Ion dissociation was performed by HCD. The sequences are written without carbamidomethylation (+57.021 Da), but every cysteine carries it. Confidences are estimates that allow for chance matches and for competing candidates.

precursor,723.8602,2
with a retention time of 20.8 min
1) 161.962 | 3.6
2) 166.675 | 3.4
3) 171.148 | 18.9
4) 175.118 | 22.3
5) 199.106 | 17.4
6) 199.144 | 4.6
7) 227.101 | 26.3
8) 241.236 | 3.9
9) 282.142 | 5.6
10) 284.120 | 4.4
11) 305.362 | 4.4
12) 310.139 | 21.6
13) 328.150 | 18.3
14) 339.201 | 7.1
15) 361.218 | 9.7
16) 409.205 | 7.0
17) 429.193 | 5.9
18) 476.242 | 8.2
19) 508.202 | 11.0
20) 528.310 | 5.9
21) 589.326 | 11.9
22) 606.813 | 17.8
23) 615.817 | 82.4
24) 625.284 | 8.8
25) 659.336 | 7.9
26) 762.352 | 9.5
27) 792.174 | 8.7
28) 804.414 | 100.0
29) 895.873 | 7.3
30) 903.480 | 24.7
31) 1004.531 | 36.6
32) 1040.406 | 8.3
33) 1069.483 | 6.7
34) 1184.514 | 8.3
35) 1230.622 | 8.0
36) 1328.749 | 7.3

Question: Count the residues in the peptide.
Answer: It contains 13 residues.

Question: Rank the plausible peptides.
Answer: ESPETVSQLDSVR
Est. probability: 99%
Other contenders: nothing close

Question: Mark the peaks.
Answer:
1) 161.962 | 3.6 [none]
2) 166.675 | 3.4 [none]
3) 171.148 | 18.9 [none]
4) 175.118 | 22.3 [y1]
5) 199.106 | 17.4 [internal-PE-CO]
6) 199.144 | 4.6 [none]
7) 227.101 | 26.3 [internal-PE]
8) 241.236 | 3.9 [none]
9) 282.142 | 5.6 [none]
10) 284.120 | 4.4 [none]
11) 305.362 | 4.4 [none]
12) 310.139 | 21.6 [internal-PET-H2O]
13) 328.150 | 18.3 [internal-PET]
14) 339.201 | 7.1 [none]
15) 361.218 | 9.7 [y3]
16) 409.205 | 7.0 [none]
17) 429.193 | 5.9 [none]
18) 476.242 | 8.2 [y4]
19) 508.202 | 11.0 [none]
20) 528.310 | 5.9 [none]
21) 589.326 | 11.9 [y5]
22) 606.813 | 17.8 [y11-H2O^2+]
23) 615.817 | 82.4 [y11^2+]
24) 625.284 | 8.8 [b6-H2O]
25) 659.336 | 7.9 [y12^2+]
26) 762.352 | 9.5 [none]
27) 792.174 | 8.7 [none]
28) 804.414 | 100.0 [y7]
29) 895.873 | 7.3 [none]
30) 903.480 | 24.7 [y8]
31) 1004.531 | 36.6 [y9]
32) 1040.406 | 8.3 [none]
33) 1069.483 | 6.7 [none]
34) 1184.514 | 8.3 [none]
35) 1230.622 | 8.0 [y11]
36) 1328.749 | 7.3 [none]